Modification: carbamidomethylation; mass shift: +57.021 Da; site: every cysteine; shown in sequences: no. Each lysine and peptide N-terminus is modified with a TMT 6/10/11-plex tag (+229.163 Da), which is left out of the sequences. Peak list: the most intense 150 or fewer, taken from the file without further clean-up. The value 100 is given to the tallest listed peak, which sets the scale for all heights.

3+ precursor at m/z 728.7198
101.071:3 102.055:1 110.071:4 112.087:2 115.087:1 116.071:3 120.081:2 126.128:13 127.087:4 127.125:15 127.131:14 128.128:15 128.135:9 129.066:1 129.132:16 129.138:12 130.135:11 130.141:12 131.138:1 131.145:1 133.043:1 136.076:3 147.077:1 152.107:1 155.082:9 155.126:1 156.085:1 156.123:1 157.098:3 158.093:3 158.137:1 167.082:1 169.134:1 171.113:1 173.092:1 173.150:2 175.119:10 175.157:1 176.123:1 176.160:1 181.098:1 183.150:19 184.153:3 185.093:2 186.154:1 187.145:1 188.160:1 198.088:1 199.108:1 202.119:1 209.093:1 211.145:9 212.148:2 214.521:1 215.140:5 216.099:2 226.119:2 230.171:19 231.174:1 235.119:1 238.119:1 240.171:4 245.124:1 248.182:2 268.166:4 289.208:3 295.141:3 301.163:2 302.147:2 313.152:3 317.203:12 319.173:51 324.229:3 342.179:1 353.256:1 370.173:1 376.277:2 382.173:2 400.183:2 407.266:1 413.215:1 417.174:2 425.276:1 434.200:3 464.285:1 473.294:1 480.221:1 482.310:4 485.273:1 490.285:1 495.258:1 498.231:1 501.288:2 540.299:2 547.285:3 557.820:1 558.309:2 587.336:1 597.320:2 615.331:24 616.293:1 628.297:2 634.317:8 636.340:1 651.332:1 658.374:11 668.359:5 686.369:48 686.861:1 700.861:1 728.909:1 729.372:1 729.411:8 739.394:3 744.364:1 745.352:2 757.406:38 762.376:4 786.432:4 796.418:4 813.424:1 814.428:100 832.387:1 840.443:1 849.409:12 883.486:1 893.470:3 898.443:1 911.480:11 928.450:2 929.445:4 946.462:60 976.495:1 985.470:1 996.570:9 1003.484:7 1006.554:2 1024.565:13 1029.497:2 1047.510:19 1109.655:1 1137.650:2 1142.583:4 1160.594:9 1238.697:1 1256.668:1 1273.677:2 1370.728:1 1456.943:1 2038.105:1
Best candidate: SPSGGAAGPLLTPSQSLDGSR (almost certain)
Modifications: only the fixed ones; Chemical formula: C89[13C]4H155N26[15N]O33; Error: -0.4 ppm; Bond coverage: 18 of 20; Neutral mass: 2183.138 Da; Order not fixed by the main ion series: P2-S3, G19-S20
What each peak is: b8 (814.43); y9 (946.46); y3 (319.17); b6 (686.37); b7 (757.41); b5 (615.33); tag ion (230.17); PL-CO internal (183.15); y10 (1047.51); tag reporter (129.13); tag reporter (128.13); tag reporter (127.13); tag reporter (127.13); b10 (1024.57); tag reporter (126.13); b1 (317.20); tag reporter (129.14); tag reporter (130.14); y8 (849.41); b9 (911.48); tag reporter (130.14); a6 (658.37); y1 (175.12); tag reporter (128.14); PL internal (211.15); y11 (1160.59); GP internal (155.08); a10 (996.57); y6 (634.32); a7 (729.41); b6-H2O (668.36); LT internal (215.14); b8-H2O (796.42); y11-H2O (1142.58); y7 (762.38); GPL internal (268.17); a8 (786.43); GP-CO internal (127.09); y4 (434.20); PSQ-H2O internal (295.14); PSQ internal (313.15); y5 (547.29); immonium Q (101.07); y1-NH3 (158.09); PL-CO internal isotope (184.15); PLL internal (324.23); b7-H2O (739.39); PS-CO internal (157.10); a1 (289.21); b9-H2O (893.47); PS internal (185.09); b4 (558.31); y10-H2O (1029.50); SQ internal (216.10); PSQSLD internal (628.30); PSQS internal (400.18); immonium R-NH3 (112.09); y3-H2O (301.16); b3 (501.29); b10-H2O (1006.55); y9-H2O (928.45); y4-NH3 (417.17); AGP internal (226.12); b11 (1137.65); b4-H2O (540.30); y7-NH3 (745.35); b5-H2O (597.32); PL internal isotope (212.15); y3-NH3 (302.15); y12 (1273.68); TP-CO internal (171.11); TP-H2O internal (181.10); TP internal (199.11); y13 (1370.73); a5 (587.34); tag ion isotope (231.17); y4-NH3^2 (209.09); LT-CO internal (187.15); a9 (883.49); GP internal isotope (156.09); PLLT internal (425.28); PSGGA internal (370.17); y7-H2O (744.36); b12 (1238.70); a11 (1109.66); y2-NH3 (245.12); SQ-H2O internal (198.09); y1 isotope (176.12); tag reporter (131.14); PS-H2O internal (167.08); a3 (473.29); y8-NH3 (832.39); tag reporter (131.15); GA internal (129.07)

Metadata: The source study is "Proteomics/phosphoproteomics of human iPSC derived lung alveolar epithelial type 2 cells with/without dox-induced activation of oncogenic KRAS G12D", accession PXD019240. Source organism: Homo sapiens. The sample: strain: iPSC line with NKX2-1 GFP and SFTPC tdTomato reporters; material: iPSC-derived alveolar epithelial type 2 cells; genotype: doxycycline-inducible KRAS G12D in AAVS1; extract: whole proteome; tmt mix: doxycycline vs vehicle. The peptides result from digestion with trypsin. For these measurements the instrument was Q Exactive HF-X. These are deconvoluted peaks, so an ion of higher charge, the precursor included, can appear at its 1+ m/z.